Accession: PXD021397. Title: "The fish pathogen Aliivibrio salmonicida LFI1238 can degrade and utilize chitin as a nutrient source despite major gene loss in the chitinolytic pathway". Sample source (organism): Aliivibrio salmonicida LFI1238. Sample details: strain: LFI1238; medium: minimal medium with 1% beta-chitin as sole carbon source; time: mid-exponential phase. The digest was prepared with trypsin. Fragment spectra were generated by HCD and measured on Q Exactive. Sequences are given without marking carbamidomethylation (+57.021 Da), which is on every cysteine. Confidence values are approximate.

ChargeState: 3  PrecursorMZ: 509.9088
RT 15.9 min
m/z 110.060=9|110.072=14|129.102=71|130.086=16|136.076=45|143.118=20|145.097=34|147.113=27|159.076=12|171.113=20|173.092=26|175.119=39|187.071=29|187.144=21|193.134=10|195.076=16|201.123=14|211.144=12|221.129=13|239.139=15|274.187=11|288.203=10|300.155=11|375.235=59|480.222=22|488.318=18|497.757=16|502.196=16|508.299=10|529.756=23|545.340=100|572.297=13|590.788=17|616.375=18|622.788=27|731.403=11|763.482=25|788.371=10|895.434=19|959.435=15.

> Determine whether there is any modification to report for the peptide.
Yes, it carries oxidation on M2.

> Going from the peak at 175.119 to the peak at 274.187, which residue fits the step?
The two peaks differ by 99.068; this matches valine (V), residue mass 99.068.

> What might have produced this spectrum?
{"EM(ox)KDYNDAGITVR": "high, 99%"}

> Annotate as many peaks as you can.
immonium Y at 136.076 | y1 at 175.119 | y2 at 274.187 | y3 at 375.235 | y4 at 488.318 | b4-H2O at 502.196 | y5 at 545.340 | y6 at 616.375 | y7 at 731.403

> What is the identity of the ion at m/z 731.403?
That's y7 at m/z 731.403, in other words the last 7 residues (DAGITVR), charge 1+.

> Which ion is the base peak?
Peak at m/z 545.340, assigned y5: the last 5 residues (GITVR), charge 1+.